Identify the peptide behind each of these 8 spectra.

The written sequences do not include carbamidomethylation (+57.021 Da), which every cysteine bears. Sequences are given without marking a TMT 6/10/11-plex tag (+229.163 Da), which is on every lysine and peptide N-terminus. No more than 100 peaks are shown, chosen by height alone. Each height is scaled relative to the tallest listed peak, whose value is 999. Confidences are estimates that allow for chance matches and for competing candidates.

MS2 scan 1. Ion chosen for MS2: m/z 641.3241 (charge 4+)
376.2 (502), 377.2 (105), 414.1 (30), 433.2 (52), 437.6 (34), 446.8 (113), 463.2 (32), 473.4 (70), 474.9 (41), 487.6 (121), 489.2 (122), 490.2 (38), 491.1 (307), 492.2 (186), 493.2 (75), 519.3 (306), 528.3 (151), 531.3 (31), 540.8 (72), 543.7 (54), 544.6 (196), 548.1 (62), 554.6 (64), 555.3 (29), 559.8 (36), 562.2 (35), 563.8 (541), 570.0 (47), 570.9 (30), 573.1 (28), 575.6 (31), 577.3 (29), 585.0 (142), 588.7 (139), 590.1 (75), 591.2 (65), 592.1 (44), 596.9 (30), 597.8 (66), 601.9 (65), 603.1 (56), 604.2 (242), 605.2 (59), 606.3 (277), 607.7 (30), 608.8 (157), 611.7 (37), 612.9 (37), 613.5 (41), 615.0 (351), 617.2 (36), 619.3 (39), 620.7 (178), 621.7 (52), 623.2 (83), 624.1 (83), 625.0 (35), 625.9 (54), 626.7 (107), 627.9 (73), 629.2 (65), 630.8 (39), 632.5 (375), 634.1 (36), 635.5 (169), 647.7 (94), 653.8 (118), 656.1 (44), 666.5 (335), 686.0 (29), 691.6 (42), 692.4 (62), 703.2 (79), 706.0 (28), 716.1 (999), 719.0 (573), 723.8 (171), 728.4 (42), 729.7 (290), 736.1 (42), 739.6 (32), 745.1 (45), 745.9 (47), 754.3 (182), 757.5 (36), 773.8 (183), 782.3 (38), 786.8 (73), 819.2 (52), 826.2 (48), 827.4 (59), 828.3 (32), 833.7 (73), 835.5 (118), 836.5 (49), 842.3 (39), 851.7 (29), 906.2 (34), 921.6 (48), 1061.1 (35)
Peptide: GSVCDGSYAPDYSLSAVDLK (0.99)
Explained intensity: 24%
Taxon: Mus musculus
Peak identities:
719.0  y_11++
563.8  b_9++
376.2  y_1+
604.2  y_3+
754.3  y_12++
528.3  b_8++
489.2  y_2+
487.6  y_7++
377.2  y_1+ isotope
605.2  y_3+ isotope
490.2  y_2+ isotope

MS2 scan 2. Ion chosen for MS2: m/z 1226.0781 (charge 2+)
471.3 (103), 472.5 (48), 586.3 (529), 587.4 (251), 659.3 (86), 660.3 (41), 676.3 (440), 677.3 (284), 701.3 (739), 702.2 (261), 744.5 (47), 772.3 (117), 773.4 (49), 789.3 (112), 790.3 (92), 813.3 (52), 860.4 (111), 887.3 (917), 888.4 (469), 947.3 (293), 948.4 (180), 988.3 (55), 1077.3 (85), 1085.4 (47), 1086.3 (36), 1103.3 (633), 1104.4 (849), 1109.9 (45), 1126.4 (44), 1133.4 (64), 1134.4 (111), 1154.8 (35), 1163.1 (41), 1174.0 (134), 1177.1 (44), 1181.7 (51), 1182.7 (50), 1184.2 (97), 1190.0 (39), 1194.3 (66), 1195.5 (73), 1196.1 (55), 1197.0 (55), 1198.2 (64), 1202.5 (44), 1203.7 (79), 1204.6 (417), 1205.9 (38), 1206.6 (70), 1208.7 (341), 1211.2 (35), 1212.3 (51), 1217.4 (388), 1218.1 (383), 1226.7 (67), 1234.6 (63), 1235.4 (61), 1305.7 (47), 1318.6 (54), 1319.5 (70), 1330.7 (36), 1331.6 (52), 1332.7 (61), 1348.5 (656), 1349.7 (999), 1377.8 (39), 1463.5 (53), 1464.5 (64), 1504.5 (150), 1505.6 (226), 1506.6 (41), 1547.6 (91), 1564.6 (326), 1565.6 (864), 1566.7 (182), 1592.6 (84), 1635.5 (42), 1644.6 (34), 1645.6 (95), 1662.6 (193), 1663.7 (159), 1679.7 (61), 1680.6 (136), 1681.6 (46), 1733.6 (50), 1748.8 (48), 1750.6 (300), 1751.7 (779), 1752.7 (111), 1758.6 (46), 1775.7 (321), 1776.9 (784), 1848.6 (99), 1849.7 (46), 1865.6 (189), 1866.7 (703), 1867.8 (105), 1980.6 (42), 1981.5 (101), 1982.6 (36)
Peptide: LQDDADTDNTGESALPTMTAR (0.99)
Explained intensity: 45%
Taxon: Mus musculus
Peak identities:
887.3  b_6+
701.3  b_4+
1348.5  y_13+
1103.3  b_8+
586.3  b_3+
888.4  b_6+ isotope
676.3  y_6+
1564.6  y_15+
1775.7  b_15+
1750.6  y_17+
947.3  y_9+
702.2  b_4+ isotope
587.4  b_3+ isotope
1662.6  b_14+
1865.6  y_18+
948.4  y_9+ isotope
1663.7  b_14+ isotope
1504.5  b_12+
772.3  b_5+
789.3  y_7+
860.4  y_8+
471.3  b_2+
1848.6  y_18-NH3+
1645.6  b_14-NH3+
1547.6  y_15-NH3+
1133.4  y_11+
1234.6  y_12+
1235.4  y_12+ isotope
1679.7  y_16+
988.3  b_7+
1318.6  b_10+
1463.5  y_14+
1331.6  y_13-NH3+
1733.6  y_17-NH3+
773.4  b_5+ isotope
1085.4  b_8-H2O+
1758.6  b_15-NH3+
1849.7  y_18-NH3+ isotope
1644.6  b_14-H2O+

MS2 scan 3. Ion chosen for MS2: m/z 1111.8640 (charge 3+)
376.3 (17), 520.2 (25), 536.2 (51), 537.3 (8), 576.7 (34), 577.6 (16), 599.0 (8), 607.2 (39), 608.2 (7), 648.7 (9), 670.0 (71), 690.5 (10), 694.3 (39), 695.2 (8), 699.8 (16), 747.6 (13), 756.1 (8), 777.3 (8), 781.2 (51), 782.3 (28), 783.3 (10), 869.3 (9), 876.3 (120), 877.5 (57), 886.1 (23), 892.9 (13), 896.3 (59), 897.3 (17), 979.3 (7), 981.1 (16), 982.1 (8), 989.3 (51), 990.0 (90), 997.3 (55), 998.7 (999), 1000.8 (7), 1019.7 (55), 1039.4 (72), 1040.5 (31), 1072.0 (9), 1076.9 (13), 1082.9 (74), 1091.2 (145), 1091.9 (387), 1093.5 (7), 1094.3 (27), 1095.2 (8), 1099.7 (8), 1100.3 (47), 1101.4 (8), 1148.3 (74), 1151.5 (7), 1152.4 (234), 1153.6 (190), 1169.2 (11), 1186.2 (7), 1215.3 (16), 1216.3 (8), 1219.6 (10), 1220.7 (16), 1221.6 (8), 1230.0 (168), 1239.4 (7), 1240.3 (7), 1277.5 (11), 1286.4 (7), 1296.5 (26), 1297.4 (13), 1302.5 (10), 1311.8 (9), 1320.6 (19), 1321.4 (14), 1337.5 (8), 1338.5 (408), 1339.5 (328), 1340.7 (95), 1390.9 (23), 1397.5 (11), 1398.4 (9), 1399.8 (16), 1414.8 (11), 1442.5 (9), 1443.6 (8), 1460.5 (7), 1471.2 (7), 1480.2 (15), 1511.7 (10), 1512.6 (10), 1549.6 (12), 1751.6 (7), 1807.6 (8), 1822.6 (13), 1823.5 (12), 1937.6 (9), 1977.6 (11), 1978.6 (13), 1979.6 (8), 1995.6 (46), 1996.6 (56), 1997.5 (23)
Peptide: VCNSSVYLWPNSDANTGELTDSSACK (0.99)
Explained intensity: 70%
Taxon: Mus musculus
Peak identities:
998.7  y_17++
1338.5  b_9+
1091.9  y_18++
1339.5  b_9+ isotope
1152.4  b_8+
1230.0  y_20++
876.3  b_6+
990.0  y_17-NH3++
1148.3  y_19++
1039.4  b_7+
896.3  y_6+
877.5  b_6+ isotope
997.3  y_7+
781.2  y_5+
536.2  y_2+
989.3  y_17-H2O++
607.2  y_3+
694.3  y_4+
576.7  b_8++
1040.5  b_7+ isotope
782.3  y_5+ isotope
1296.5  y_10+
520.2  b_7++
897.3  y_6+ isotope
1297.4  y_10+ isotope
537.3  y_2+ isotope
695.2  y_4+ isotope
608.2  y_3+ isotope

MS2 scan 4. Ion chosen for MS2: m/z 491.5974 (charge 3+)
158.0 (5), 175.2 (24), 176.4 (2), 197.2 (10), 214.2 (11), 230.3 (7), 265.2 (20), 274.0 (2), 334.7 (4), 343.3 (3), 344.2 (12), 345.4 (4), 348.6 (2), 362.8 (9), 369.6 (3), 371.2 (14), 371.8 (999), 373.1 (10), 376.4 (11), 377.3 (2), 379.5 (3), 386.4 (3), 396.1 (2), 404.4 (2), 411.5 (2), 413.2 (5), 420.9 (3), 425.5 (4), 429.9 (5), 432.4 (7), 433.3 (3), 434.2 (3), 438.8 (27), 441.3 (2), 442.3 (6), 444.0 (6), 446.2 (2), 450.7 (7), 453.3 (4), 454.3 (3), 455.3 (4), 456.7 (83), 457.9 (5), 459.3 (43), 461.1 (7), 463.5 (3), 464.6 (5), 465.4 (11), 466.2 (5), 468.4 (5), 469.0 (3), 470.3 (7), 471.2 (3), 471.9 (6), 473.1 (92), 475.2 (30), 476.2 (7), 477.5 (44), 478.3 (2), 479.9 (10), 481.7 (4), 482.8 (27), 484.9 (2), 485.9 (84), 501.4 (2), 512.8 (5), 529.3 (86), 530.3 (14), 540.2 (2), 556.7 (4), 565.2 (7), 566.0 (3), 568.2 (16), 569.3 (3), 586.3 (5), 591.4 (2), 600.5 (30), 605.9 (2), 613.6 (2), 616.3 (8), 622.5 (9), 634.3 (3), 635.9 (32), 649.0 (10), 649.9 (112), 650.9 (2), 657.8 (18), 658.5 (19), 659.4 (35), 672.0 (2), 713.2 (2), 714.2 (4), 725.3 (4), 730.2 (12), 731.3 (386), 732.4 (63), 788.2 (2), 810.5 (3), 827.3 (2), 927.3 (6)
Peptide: NQGSDGRPSAVR (0.99)
Explained intensity: 71%
Taxon: Mus musculus
Peak identities:
371.8  y_7++
731.3  b_5+
649.9  b_11++
473.1  y_9++ or b_7++
529.3  y_5+ or b_3+
485.9  precursor-H2O+++
732.4  b_5+ isotope
600.5  b_10++
175.2  y_1+

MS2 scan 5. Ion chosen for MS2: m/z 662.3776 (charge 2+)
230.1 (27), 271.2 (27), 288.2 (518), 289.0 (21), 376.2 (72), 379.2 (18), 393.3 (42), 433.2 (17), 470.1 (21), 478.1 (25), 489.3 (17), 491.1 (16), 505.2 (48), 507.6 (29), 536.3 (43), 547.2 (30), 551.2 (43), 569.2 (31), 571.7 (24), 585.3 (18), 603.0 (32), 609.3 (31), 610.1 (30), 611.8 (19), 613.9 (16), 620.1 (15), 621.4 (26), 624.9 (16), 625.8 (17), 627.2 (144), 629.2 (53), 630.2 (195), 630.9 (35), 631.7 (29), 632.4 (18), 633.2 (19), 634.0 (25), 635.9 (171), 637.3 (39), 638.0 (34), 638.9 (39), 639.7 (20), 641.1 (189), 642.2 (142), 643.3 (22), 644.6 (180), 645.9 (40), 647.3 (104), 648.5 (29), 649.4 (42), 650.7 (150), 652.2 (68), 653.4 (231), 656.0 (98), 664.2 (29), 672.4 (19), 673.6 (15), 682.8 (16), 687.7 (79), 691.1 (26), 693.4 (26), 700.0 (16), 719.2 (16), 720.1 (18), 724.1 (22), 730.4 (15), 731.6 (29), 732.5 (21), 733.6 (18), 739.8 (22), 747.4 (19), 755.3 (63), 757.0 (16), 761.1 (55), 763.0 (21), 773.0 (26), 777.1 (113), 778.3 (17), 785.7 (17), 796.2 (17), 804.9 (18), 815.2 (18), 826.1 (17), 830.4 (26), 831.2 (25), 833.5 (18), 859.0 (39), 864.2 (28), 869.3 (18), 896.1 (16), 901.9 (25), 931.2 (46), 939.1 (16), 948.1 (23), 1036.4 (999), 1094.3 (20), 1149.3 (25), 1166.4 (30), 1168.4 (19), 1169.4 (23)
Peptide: YSALLSGDLR (0.90)
Explained intensity: 37%
Taxon: Mus musculus
Peak identities:
1036.4  b_8+
288.2  y_2+
653.4  precursor-H2O++
647.3  b_4-NH3+
755.3  y_7-H2O+
551.2  b_3+
393.3  b_1+
547.2  y_5+
648.5  b_4-NH3+ isotope

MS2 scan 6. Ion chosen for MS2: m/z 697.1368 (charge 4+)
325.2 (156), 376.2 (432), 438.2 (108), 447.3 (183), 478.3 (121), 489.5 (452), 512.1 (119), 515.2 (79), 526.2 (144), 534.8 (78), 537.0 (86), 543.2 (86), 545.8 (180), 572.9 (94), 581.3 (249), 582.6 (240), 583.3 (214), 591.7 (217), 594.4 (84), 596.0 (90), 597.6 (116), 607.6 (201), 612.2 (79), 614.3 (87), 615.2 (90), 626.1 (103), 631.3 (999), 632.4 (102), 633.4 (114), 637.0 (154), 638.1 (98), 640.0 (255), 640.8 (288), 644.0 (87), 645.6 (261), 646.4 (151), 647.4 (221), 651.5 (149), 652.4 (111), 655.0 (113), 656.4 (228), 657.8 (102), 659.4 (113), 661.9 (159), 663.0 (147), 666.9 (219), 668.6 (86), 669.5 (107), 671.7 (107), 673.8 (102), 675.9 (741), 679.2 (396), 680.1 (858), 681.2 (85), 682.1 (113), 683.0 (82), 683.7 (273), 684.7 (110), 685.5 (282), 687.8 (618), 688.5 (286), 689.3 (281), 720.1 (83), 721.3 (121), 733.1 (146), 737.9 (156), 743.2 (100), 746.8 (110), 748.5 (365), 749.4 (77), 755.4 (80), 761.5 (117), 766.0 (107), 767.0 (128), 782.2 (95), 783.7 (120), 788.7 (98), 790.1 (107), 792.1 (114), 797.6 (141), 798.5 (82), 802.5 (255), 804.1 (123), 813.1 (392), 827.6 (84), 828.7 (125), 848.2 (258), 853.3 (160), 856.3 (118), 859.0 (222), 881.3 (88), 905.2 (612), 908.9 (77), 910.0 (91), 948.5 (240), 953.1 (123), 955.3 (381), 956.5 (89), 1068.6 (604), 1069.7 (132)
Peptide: GLDPAVVSTLEALEALSEEQQK (0.99)
Explained intensity: 23%
Taxon: Mus musculus
Peak identities:
905.2  b_16++
1068.6  b_19-H2O++
489.5  y_6++
376.2  y_1+
813.1  b_14++
748.5  b_13++
802.5  y_12++
948.5  b_17++
656.4  b_11++
859.0  y_13++
737.9  y_11++
953.1  y_15++
761.5  y_4+
515.2  b_3+
612.2  b_4+

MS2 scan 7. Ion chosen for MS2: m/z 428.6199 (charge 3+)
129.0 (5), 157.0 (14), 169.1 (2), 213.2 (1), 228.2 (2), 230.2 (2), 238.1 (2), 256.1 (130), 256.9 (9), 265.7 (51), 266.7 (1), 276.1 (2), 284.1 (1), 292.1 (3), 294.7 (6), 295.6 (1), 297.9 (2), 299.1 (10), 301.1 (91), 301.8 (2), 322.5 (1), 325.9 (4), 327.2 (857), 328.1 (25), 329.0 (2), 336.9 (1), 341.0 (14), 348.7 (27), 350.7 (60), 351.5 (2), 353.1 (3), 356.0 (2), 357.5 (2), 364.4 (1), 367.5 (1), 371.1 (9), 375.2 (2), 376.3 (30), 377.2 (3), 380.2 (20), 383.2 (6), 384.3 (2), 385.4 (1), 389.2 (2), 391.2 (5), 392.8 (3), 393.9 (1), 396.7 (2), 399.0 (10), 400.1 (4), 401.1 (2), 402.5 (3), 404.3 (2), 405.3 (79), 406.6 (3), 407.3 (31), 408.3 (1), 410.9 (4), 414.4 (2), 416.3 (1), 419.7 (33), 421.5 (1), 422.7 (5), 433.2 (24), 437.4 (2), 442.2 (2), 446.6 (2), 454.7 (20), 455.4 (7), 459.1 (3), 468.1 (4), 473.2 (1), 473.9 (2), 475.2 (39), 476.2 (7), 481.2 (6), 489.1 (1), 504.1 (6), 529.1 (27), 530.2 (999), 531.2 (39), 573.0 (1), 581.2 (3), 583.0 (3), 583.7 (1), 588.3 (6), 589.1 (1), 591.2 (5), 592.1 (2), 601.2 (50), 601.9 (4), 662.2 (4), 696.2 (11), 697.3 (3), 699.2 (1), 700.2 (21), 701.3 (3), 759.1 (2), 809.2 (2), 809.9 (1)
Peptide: QPQLIVK (0.90)
Explained intensity: 6%
Peak identities:
405.3  b_5++
475.2  y_2+
376.3  y_1+
348.7  b_4++
476.2  y_2+ isotope
377.2  y_1+ isotope

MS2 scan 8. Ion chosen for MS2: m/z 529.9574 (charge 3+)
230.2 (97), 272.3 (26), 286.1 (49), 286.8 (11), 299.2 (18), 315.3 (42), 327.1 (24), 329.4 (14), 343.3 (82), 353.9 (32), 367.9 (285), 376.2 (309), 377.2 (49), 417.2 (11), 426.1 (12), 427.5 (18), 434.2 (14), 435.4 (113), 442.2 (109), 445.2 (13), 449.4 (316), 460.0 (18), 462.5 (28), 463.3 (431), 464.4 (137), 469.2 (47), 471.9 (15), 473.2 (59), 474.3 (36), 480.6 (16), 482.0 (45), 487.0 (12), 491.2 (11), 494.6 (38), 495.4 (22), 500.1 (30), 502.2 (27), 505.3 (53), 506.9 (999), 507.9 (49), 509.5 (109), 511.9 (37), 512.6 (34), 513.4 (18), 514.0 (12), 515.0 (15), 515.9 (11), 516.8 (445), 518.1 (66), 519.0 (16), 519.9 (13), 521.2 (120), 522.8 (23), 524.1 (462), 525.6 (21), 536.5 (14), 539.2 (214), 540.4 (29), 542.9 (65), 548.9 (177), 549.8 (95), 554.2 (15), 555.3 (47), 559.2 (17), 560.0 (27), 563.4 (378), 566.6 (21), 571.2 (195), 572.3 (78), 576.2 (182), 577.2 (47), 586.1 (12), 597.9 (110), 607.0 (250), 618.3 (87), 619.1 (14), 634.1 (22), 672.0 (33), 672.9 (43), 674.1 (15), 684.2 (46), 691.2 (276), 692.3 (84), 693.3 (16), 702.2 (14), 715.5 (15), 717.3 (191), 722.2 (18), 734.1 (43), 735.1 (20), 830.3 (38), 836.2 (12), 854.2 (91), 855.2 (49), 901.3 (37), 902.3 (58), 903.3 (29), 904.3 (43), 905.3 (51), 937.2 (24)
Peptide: FGHYYDLSK (0.99)
Explained intensity: 56%
Taxon: Mus musculus
Peak identities:
506.9  b_6++
524.1  precursor-H2O+++
463.3  y_2+
563.4  b_7++
449.4  b_5++
376.2  y_1+
367.9  b_4++
691.2  y_4+
607.0  b_8++
571.2  b_3+
576.2  y_3+
464.4  y_2+ isotope
509.5  y_6++
854.2  y_5+
692.3  y_4+ isotope
572.3  b_3+ isotope
855.2  y_5+ isotope
577.2  y_3+ isotope
734.1  b_4+
735.1  b_4+ isotope

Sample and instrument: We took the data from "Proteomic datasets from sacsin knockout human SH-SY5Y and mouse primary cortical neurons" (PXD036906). Species: Mus musculus. The proteins underwent trypsin digestion. Fragmentation = CID. Fragments were measured at unit resolution, so match them within 0.5 m/z.